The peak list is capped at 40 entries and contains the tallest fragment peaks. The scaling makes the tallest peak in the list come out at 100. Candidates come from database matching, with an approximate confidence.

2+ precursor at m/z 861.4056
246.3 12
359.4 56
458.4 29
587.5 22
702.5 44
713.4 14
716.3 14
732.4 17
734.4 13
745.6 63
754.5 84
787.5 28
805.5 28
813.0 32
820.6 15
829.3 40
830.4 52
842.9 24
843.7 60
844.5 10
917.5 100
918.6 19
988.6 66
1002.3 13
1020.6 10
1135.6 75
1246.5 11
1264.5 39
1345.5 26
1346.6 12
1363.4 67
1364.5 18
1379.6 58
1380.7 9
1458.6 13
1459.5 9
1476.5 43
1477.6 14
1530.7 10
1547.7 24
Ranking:
#1 TLQDEM(ox)ASQDEVIAR (prob. 0.99)
Modified residues: oxidation on M6
Molecular formula: C69H116N20O29S
Theoretical neutral mass: 1720.7938 Da
Share of listed intensity explained: 78%
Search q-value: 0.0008
Measured neutral mass: 1720.797 Da
Order taken from the database: T1-L2, D4-E5, D10-E11
Peak assignments:
246.3 12 y2
359.4 56 y3
458.4 29 y4
587.5 22 y5 or b5
702.5 44 y6
713.4 14 unassigned
716.3 14 b6-H2O
732.4 17 unassigned
734.4 13 b6
745.6 63 unassigned
754.5 84 y13 2+
787.5 28 b7-H2O
805.5 28 b7
813.0 32 unassigned
820.6 15 unassigned
829.3 40 unassigned
830.4 52 y7
842.9 24 unassigned
843.7 60 unassigned
844.5 10 unassigned
917.5 100 y8
918.6 19 y8 isotope
988.6 66 y9
1002.3 13 b9-H2O
1020.6 10 b9
1135.6 75 y10
1246.5 11 b11-H2O or y11-H2O
1264.5 39 y11 or b11
1345.5 26 b12-H2O
1346.6 12 unassigned
1363.4 67 b12
1364.5 18 b12 isotope
1379.6 58 y12
1380.7 9 y12 isotope
1458.6 13 b13-H2O
1459.5 9 b13-H2O isotope
1476.5 43 b13
1477.6 14 b13 isotope
1530.7 10 b14-NH3
1547.7 24 b14

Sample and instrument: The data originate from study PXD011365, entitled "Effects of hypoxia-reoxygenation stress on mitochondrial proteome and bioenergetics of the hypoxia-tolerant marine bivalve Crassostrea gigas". In terms of species, the sample is from Magallana gigas. The study asks how hypoxia-reoxygenation stress changes mitochondrial function and the mitochondrial proteome and phosphoproteome of the hypoxia-tolerant Pacific oyster. Gill mitochondria from oysters exposed to normoxia (control), 24 h hypoxia, or hypoxia followed by 1 h reoxygenation were analysed. Total mitochondrial proteome (n=3 per condition) and phosphoprotein-enriched fractions (n=5 per condition) were measured. The proteins had been digested by trypsin. The peptide ions were fragmented by CID. MS2 resolution: low (0.5 m/z tolerance).